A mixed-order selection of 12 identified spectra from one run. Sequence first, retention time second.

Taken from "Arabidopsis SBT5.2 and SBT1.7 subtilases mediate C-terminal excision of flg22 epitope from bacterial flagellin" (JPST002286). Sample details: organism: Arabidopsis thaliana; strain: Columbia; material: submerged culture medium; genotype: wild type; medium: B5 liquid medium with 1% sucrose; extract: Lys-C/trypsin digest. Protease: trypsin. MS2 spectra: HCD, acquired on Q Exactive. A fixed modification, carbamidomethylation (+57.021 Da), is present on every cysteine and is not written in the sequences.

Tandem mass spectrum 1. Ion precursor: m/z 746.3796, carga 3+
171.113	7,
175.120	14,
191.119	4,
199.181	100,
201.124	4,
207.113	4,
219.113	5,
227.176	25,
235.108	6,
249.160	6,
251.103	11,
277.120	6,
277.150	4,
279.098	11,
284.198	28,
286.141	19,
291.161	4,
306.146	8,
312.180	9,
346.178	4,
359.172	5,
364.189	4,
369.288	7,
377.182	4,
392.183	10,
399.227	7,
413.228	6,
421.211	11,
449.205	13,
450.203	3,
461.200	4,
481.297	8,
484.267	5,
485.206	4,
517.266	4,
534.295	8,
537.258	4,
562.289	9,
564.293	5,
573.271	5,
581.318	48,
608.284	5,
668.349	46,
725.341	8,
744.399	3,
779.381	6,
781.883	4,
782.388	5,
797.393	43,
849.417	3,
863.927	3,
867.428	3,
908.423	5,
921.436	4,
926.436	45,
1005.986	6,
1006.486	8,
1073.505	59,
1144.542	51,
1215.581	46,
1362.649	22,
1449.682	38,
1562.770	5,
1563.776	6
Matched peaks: [(175.120, "y1 +R"), (312.180, "y2 +H"), (413.228, "y3 +T"), (484.267, "y4 +A"), (581.318, "y5 +P"), (291.161, "y5++"), (668.349, "y6 +S"), (797.393, "y7 +E"), (926.436, "y8 +E"), (1073.505, "y9 +F"), (537.258, "y9++"), (1144.542, "y10 +A"), (1215.581, "y11 +A"), (1362.649, "y12 +F"), (1449.682, "y13 +S"), (725.341, "y13++"), (1562.770, "y14 +L"), (781.883, "y14++"), (1005.986, "y18++"), (227.176, "b2 +LI"), (284.198, "b3 +G"), (564.293, "y5-NH3"), (779.381, "y7-H2O"), (908.423, "y8-H2O"), (199.181, "a2"), (171.113, "IG internal"), (191.119, "FA-CO internal"), (201.124, "LS internal"), (207.113, "SF-CO internal"), (219.113, "FA internal"), (235.108, "SF internal"), (251.103, "DY-CO internal"), (277.120, "FE internal"), (279.098, "DY internal"), (286.141, "GLD internal"), (306.146, "SFA internal"), (346.178, "YLS-H2O internal"), (364.189, "YLS internal"), (377.182, "SFAA internal"), (392.183, "LDY internal"), (399.227, "IGLD internal"), (449.205, "GLDY internal"), (782.388, "y14++ iso1"), (1006.486, "y18++ iso1"), (1563.776, "y14 iso1")]
Putative peptide: LIGLDYLSFAAFEESPATHR (confident)
Elution time: 74.6 minutes

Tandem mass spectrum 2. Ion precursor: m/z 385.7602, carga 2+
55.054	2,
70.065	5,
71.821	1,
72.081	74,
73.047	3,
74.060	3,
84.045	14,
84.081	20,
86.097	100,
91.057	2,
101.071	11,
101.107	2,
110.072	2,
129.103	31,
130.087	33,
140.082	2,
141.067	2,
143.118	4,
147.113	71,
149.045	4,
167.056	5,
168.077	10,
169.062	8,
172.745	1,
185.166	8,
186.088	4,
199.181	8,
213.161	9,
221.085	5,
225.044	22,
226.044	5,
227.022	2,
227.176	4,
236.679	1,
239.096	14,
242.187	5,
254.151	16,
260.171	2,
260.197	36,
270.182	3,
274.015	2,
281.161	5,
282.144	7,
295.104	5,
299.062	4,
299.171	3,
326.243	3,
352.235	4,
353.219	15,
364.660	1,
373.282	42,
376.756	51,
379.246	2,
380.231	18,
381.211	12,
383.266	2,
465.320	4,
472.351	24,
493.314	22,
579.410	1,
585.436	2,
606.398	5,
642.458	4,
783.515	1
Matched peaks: [(147.113, "y1 +K"), (260.197, "y2 +L"), (373.282, "y3 +L"), (472.351, "y4 +V"), (236.679, "y4++"), (585.436, "y5 +I"), (642.458, "y6 +G"), (186.088, "b2 +QG"), (299.171, "b3 +I"), (129.103, "y1-H2O"), (130.087, "y1-NH3"), (242.187, "y2-H2O"), (168.077, "b2-H2O"), (169.062, "b2-NH3"), (281.161, "b3-H2O"), (282.144, "b3-NH3"), (380.231, "b4-H2O"), (381.211, "b4-NH3"), (493.314, "b5-H2O"), (606.398, "b6-H2O"), (101.071, "a1"), (376.756, "precursor-H2O++"), (185.166, "IV-CO internal"), (199.181, "LL-CO internal"), (213.161, "IV internal"), (227.176, "LL internal"), (270.182, "GIV internal"), (326.243, "IVL internal"), (383.266, "GIVL internal"), (72.081, "immonium V"), (84.045, "immonium Q-NH3"), (84.081, "immonium K-NH3"), (86.097, "immonium L/I"), (101.107, "immonium K")]
Putative peptide: QGIVLLK (confident)
Elution time: 33.3 minutes

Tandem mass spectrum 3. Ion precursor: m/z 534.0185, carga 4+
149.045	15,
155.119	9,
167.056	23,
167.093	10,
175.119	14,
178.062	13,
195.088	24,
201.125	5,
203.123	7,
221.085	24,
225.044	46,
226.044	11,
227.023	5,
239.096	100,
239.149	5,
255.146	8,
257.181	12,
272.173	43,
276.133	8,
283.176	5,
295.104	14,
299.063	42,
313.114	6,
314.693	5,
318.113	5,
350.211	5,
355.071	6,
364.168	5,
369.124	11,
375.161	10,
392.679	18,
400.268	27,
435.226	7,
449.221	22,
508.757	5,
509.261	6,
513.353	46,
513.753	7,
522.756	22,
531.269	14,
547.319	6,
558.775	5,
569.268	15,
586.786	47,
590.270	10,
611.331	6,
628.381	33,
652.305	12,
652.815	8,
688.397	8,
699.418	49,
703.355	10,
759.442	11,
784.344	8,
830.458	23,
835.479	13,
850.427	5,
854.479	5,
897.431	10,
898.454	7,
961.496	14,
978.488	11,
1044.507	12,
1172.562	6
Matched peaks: [(175.119, "y1 +R"), (272.173, "y2 +P"), (400.268, "y3 +K"), (513.353, "y4 +I"), (257.181, "y4++"), (628.381, "y5 +D"), (314.693, "y5++"), (699.418, "y6 +A"), (350.211, "y6++"), (830.458, "y7 +M"), (961.496, "y8 +M"), (195.088, "b2 +GH"), (784.344, "b7"), (392.679, "b7++"), (897.431, "b8 +L"), (449.221, "b8++"), (1044.507, "b9 +F"), (522.756, "b9++"), (1172.562, "b10 +Q"), (586.786, "b10++"), (652.305, "b11++ +M"), (255.146, "y2-NH3"), (513.753, "b9-H2O++"), (167.093, "a2"), (276.133, "FQ internal"), (318.113, "MAD internal")]
Putative peptide: GHGFRNDLFQMMADIKPR (confident)
Elution time: 59.4 minutes

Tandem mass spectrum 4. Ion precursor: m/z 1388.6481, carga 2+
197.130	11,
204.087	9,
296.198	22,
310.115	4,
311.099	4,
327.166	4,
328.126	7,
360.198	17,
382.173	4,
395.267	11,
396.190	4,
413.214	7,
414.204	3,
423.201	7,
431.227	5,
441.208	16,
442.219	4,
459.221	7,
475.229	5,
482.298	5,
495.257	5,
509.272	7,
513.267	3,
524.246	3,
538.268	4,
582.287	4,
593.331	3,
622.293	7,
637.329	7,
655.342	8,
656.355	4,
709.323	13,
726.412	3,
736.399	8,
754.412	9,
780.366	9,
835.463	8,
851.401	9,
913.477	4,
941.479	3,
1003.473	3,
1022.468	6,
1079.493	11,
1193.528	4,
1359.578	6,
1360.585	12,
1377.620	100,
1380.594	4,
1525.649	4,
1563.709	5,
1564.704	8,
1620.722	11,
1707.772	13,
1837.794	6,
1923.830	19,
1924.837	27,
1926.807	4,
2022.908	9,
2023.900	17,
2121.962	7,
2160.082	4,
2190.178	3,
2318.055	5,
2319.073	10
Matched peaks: [(360.198, "y3 +NAR"), (475.229, "y4 +D"), (622.293, "y5 +F"), (709.323, "y6 +S"), (780.366, "y7 +A"), (851.401, "y8 +A"), (1022.468, "y10 +GN"), (1079.493, "y11 +G"), (1193.528, "y12 +N"), (1377.620, "y14 +PS"), (1563.709, "y15 +W"), (1620.722, "y16 +G"), (1707.772, "y17 +S"), (1923.830, "y19 +SE"), (2022.908, "y20 +V"), (2121.962, "y21 +V"), (2318.055, "y23 +PV"), (459.221, "b6"), (655.342, "b8 +PV"), (754.412, "b9 +V"), (1360.585, "y14-NH3"), (328.126, "b5-H2O"), (441.208, "b6-H2O"), (538.268, "b7-H2O"), (637.329, "b8-H2O"), (736.399, "b9-H2O"), (835.463, "b10-H2O"), (431.227, "a6"), (726.412, "a9"), (197.130, "PV internal"), (296.198, "PVV internal"), (395.267, "PVVV internal"), (482.298, "PVVVS internal"), (1564.704, "y15 iso1"), (1924.837, "y19 iso1"), (2023.900, "y20 iso1"), (2319.073, "y23 iso1")]
Putative peptide: SGGGSLPVVVSESGWPSNGGNAASFDNAR (confident)
Elution time: 58.5 minutes

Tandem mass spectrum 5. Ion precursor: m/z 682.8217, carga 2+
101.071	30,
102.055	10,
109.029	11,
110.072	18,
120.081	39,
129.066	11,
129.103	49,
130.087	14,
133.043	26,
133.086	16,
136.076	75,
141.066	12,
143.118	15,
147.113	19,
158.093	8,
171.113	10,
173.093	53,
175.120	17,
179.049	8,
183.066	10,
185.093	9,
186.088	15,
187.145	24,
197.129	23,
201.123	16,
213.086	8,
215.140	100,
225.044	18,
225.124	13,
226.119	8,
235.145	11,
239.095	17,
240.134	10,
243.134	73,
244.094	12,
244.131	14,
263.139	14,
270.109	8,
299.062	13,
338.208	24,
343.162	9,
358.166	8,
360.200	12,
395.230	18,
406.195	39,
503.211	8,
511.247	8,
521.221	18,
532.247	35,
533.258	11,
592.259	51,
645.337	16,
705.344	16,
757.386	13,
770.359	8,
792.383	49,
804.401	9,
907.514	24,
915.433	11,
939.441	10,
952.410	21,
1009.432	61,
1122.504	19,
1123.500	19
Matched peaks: [(147.113, "y1 +K"), (406.195, "y4 +GSD"), (521.221, "y5 +D"), (592.259, "y6 +A"), (705.344, "y7 +I"), (792.383, "y8 +S"), (952.410, "y9 +C"), (1009.432, "y10 +G"), (1122.504, "y11 +L"), (243.134, "b2 +EL"), (129.103, "y1-H2O"), (130.087, "y1-NH3"), (244.131, "y2-H2O"), (503.211, "y5-H2O"), (225.124, "b2-H2O"), (338.208, "b3-H2O"), (395.230, "b4-H2O"), (102.055, "a1"), (215.140, "a2"), (143.118, "LG-CO internal"), (171.113, "LG internal"), (201.123, "SI internal"), (244.094, "ADG internal"), (133.043, "immonium C(cam)"), (1123.500, "y11 iso1")]
Putative peptide: ELLGCSIADGSDK (confident)
Elution time: 36.1 minutes

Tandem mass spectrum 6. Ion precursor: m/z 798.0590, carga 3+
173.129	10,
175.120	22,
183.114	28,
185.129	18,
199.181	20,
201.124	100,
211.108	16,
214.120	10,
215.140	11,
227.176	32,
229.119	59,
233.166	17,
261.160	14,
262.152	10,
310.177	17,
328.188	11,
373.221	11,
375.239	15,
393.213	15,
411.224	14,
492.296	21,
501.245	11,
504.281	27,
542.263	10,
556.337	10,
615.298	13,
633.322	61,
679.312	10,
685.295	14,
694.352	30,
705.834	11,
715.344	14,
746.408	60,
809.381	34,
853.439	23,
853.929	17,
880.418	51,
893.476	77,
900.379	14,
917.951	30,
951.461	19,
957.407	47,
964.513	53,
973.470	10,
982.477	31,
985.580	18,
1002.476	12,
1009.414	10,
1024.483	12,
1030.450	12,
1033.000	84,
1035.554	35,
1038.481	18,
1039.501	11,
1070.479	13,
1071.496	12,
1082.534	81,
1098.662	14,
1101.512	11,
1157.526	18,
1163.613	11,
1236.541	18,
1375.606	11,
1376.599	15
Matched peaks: [(175.120, "y1 +R"), (262.152, "y2 +S"), (375.239, "y3 +I"), (504.281, "y4 +E"), (633.322, "y5 +E"), (746.408, "y6 +I"), (893.476, "y7 +F"), (964.513, "y8 +A"), (1035.554, "y9 +A"), (1163.613, "y10 +Q"), (853.439, "y14++"), (917.951, "y15++ +E"), (982.477, "y16++ +E"), (1033.000, "y17++ +T"), (1082.534, "y18++ +V"), (229.119, "b2 +EV"), (328.188, "b3 +V"), (679.312, "b11++"), (973.470, "y16-H2O++"), (1024.483, "y17-NH3++"), (211.108, "b2-H2O"), (310.177, "b3-H2O"), (411.224, "b4-H2O"), (705.834, "b12-H2O++"), (201.124, "a2"), (233.166, "FI-CO internal"), (261.160, "FI internal")]
Putative peptide: EVVTEEERQEQAAFIEEISR (confident)
Elution time: 59.7 minutes

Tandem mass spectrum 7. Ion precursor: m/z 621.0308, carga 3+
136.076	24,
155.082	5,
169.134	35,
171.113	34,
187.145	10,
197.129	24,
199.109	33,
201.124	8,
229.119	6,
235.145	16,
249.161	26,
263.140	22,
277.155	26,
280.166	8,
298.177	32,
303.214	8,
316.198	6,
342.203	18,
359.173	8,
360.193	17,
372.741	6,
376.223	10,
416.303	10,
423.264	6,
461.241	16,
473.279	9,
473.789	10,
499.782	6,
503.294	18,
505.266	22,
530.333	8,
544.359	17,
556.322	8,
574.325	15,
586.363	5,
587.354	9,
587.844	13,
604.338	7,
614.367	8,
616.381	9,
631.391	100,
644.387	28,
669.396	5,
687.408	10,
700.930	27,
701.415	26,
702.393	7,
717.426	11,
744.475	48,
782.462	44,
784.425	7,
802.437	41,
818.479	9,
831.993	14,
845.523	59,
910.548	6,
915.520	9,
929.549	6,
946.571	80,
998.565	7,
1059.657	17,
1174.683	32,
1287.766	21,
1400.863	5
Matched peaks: [(303.214, "y2 +RK"), (416.303, "y3 +L"), (544.359, "y4 +Q"), (631.391, "y5 +S"), (316.198, "y5++"), (744.475, "y6 +L"), (372.741, "y6++"), (845.523, "y7 +T"), (423.264, "y7++"), (946.571, "y8 +T"), (473.789, "y8++"), (1059.657, "y9 +I"), (530.333, "y9++"), (1174.683, "y10 +D"), (587.844, "y10++"), (1287.766, "y11 +L"), (644.387, "y11++"), (1400.863, "y12 +L"), (700.930, "y12++"), (782.462, "y13++ +Y"), (831.993, "y14++ +V"), (587.354, "y15+++ +P"), (199.109, "b2 +TP"), (298.177, "b3 +V"), (461.241, "b4 +Y"), (574.325, "b5 +L"), (687.408, "b6 +L"), (802.437, "b7 +D"), (915.520, "b8 +I"), (614.367, "y5-NH3"), (929.549, "y8-NH3"), (280.166, "b3-H2O"), (669.396, "b6-H2O"), (784.425, "b7-H2O"), (998.565, "b9-H2O"), (171.113, "a2"), (169.134, "PV-CO internal"), (197.129, "PV internal"), (201.124, "LS internal"), (229.119, "LD internal"), (235.145, "VY-CO internal"), (249.161, "YL-CO internal"), (263.140, "VY internal"), (277.155, "YL internal"), (342.203, "LLD internal"), (360.193, "PVY internal"), (376.223, "VYL internal"), (473.279, "PVYL internal"), (505.266, "YLLD internal"), (586.363, "PVYLL internal"), (136.076, "immonium Y")]
Putative peptide: TPVYLLDITTLSQLRK (confident)
Elution time: 67.3 minutes

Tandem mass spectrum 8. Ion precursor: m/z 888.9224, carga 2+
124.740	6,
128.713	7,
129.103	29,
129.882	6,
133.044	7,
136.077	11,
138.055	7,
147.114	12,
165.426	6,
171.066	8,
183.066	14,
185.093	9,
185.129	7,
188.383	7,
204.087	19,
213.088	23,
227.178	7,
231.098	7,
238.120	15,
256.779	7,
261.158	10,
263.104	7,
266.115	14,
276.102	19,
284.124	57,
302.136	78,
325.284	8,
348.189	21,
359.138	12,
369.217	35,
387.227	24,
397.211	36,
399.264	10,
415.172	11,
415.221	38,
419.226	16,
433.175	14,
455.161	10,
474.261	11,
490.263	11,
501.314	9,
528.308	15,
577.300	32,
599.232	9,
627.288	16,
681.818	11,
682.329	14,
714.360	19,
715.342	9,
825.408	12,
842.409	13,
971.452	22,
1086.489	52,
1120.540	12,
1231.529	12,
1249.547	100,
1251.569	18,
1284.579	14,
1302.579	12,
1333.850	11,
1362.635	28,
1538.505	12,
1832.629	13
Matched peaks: [(147.114, "y1 +K"), (261.158, "y2 +N"), (348.189, "y3 +S"), (419.226, "y4 +A"), (490.263, "y5 +A"), (577.300, "y6 +S"), (714.360, "y7 +H"), (842.409, "y8 +Q"), (971.452, "y9 +E"), (1086.489, "y10 +D"), (1249.547, "y11 +Y"), (1362.635, "y12 +L"), (681.818, "y12++"), (231.098, "b2 +ET"), (302.136, "b3 +A"), (415.221, "b4 +L"), (528.308, "b5 +L"), (715.342, "b13++"), (129.103, "y1-H2O"), (1231.529, "y11-H2O"), (213.088, "b2-H2O"), (284.124, "b3-H2O"), (397.211, "b4-H2O"), (387.227, "a4"), (185.129, "AL internal"), (227.178, "LL internal"), (399.264, "TALL internal"), (136.077, "immonium Y")]
Putative peptide: ETALLYDEQHSAASNK (confident)
Elution time: 25.4 minutes

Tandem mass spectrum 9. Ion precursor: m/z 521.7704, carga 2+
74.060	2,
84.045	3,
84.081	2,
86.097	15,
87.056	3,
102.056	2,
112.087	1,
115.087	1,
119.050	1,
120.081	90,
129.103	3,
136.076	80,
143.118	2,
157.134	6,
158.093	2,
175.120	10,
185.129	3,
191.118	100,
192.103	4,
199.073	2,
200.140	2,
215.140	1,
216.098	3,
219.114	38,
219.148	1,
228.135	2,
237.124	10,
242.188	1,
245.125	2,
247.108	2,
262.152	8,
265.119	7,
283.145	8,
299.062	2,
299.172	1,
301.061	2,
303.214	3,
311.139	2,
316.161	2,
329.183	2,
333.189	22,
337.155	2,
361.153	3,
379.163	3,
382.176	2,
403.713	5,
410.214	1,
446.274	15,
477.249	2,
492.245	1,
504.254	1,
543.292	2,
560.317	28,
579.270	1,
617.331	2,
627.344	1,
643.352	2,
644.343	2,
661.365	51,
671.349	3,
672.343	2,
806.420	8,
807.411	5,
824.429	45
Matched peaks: [(175.120, "y1 +R"), (262.152, "y2 +S"), (333.189, "y3 +A"), (446.274, "y4 +L"), (560.317, "y5 +N"), (661.365, "y6 +T"), (824.429, "y7 +Y"), (219.114, "b2 +AF"), (382.176, "b3 +Y"), (158.093, "y1-NH3"), (245.125, "y2-NH3"), (316.161, "y3-NH3"), (543.292, "y5-NH3"), (643.352, "y6-H2O"), (644.343, "y6-NH3"), (806.420, "y7-H2O"), (403.713, "y7-H2O++"), (477.249, "y8-H2O++"), (191.118, "a2"), (157.134, "LA-CO internal"), (185.129, "LA internal"), (200.140, "NL-CO internal"), (216.098, "TN internal"), (228.135, "NL internal"), (237.124, "YT-CO internal"), (247.108, "YT-H2O internal"), (265.119, "YT internal"), (283.145, "FY-CO internal"), (299.172, "NLA internal"), (311.139, "FY internal"), (329.183, "TNL internal"), (361.153, "YTN-H2O internal"), (379.163, "YTN internal"), (492.245, "YTNL internal"), (74.060, "immonium T"), (86.097, "immonium L/I"), (87.056, "immonium N"), (112.087, "immonium R-NH3"), (120.081, "immonium F"), (136.076, "immonium Y")]
Putative peptide: AFYTNLASR (confident)
Elution time: 33.0 minutes

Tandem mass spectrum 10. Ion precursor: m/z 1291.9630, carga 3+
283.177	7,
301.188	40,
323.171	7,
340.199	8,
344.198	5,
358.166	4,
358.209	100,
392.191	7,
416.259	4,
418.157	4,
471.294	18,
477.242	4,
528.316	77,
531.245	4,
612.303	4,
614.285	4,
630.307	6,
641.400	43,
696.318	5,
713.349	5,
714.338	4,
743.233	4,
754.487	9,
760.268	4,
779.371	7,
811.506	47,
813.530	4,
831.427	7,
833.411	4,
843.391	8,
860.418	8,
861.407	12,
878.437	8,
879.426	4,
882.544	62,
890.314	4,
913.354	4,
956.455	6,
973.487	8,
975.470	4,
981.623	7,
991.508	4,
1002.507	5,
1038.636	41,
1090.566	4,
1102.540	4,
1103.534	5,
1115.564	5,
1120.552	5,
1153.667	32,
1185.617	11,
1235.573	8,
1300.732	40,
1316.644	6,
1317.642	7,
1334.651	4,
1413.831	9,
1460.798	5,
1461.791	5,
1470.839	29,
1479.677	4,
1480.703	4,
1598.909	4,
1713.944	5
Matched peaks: [(301.188, "y3 +PGK"), (358.209, "y4 +G"), (471.294, "y5 +L"), (528.316, "y6 +G"), (641.400, "y7 +L"), (754.487, "y8 +L"), (811.506, "y9 +G"), (882.544, "y10 +A"), (981.623, "y11 +V"), (1038.636, "y12 +G"), (1153.667, "y13 +D"), (1300.732, "y14 +F"), (1413.831, "y15 +L"), (1470.839, "y16 +G"), (1598.909, "y17 +Q"), (1115.564, "y23++"), (779.371, "b7"), (878.437, "b8 +V"), (991.508, "b9 +L"), (1120.552, "b10 +E"), (1235.573, "b11 +D"), (1334.651, "b12 +V"), (283.177, "y3-H2O"), (340.199, "y4-H2O"), (344.198, "b3-H2O"), (860.418, "b8-H2O"), (861.407, "b8-NH3"), (1102.540, "b10-H2O"), (1103.534, "b10-NH3"), (1316.644, "b12-H2O"), (1317.642, "b12-NH3"), (1480.703, "b13-NH3"), (418.157, "TNSD internal")]
Putative peptide: FTLTNSDVLEDVYFGCGENNQGLFDGVAGLLGLGPGK (confident)
Elution time: 105.4 minutes

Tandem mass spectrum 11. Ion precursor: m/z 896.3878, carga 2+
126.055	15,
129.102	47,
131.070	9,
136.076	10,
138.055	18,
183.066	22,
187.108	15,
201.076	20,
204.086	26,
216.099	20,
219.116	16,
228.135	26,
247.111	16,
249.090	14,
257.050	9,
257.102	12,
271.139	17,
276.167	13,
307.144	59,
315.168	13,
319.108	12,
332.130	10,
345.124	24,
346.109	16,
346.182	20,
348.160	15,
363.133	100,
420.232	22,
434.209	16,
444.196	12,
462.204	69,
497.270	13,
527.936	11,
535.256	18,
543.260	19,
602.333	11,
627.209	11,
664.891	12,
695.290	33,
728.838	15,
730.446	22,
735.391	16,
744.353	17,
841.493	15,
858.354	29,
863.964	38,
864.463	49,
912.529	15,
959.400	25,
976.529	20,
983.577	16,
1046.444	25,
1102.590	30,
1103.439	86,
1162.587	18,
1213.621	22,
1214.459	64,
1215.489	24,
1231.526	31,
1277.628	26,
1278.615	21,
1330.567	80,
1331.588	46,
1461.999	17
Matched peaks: [(307.144, "y2 +CK"), (420.232, "y3 +I"), (535.256, "y4 +D"), (695.290, "y5 +C"), (858.354, "y6 +Y"), (959.400, "y7 +T"), (1046.444, "y8 +S"), (1103.439, "y9 +G"), (1231.526, "y10 +Q"), (1330.567, "y11 +V"), (216.099, "b2 +NT"), (363.133, "b3 +M[Oxidation]"), (462.204, "b4 +V"), (129.102, "y1-H2O"), (345.124, "b3-H2O"), (346.109, "b3-NH3"), (444.196, "b4-H2O"), (543.260, "b5-H2O"), (434.209, "a4"), (219.116, "M[Oxidation]V-CO internal"), (228.135, "VQ internal"), (247.111, "M[Oxidation]V internal"), (249.090, "TM[Oxidation] internal"), (346.182, "M[Oxidation]VV internal"), (348.160, "TM[Oxidation]V internal"), (136.076, "immonium Y")]
Putative peptide: NTM[Oxidation]VVQGSTYCDICK (confident)
Elution time: 29.0 minutes

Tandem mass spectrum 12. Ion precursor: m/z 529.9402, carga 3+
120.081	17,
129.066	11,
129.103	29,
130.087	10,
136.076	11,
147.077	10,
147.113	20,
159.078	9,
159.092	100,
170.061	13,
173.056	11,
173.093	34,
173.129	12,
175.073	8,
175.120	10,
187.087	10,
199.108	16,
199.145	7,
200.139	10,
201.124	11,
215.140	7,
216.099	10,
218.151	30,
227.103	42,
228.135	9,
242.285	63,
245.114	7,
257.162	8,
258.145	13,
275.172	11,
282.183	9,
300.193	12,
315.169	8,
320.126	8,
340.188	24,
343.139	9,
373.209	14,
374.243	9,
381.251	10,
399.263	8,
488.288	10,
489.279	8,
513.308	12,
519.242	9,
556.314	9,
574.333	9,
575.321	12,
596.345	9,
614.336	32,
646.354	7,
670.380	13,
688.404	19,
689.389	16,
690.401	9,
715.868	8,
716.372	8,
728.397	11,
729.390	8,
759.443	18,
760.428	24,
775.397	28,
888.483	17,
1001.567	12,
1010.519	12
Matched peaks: [(147.113, "y1 +K"), (218.151, "y2 +A"), (519.242, "y5 +GED"), (775.397, "y8 +GAK"), (888.483, "y9 +L"), (1001.567, "y10 +L"), (614.336, "y12++ +PE"), (175.073, "b2 +SS"), (129.103, "y1-H2O"), (130.087, "y1-NH3"), (200.139, "y2-H2O"), (201.124, "y2-NH3"), (315.169, "y3-H2O"), (343.139, "b3-H2O"), (147.077, "a2"), (257.162, "GAK internal"), (340.188, "PEL internal"), (159.092, "immonium W")]
Putative peptide: SSWPELLGAKGEDAK (confident)
Elution time: 43.5 minutes